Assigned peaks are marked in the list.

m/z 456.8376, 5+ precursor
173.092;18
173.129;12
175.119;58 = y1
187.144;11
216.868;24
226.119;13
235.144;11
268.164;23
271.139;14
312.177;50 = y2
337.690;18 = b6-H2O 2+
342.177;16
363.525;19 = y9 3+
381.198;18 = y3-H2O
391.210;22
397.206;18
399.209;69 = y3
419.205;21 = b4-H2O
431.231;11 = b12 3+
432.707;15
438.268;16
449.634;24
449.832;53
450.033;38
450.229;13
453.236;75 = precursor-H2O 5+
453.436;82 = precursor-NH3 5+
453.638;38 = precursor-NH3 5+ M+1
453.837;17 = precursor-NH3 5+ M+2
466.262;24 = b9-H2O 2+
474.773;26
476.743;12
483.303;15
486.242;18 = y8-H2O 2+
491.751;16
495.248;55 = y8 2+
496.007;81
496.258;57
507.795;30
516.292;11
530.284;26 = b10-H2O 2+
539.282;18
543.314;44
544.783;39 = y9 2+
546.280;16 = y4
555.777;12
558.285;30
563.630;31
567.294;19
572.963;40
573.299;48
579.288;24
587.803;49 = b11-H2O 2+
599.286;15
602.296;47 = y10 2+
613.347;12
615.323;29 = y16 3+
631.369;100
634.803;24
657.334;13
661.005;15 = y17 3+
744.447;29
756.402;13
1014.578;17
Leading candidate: EGIHVRLSGQDVERGTFSHR
Conf.: highly likely
Modifications: none | Formula: C96H154N34O31 | Theoretical neutral mass: 2279.1519 Da | Precursor error: -0.1 ppm | Bond coverage: 9 of 19 | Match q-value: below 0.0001 | Neutral mass: 2279.152 Da | Order not fixed by the main ion series: E1-I3, V5-Q10, E13-T16

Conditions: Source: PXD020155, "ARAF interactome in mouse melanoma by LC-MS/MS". Sample organism: Mus musculus. The proteins were cleaved with trypsin. Fragmentation: HCD; instrument: Q Exactive HF-X.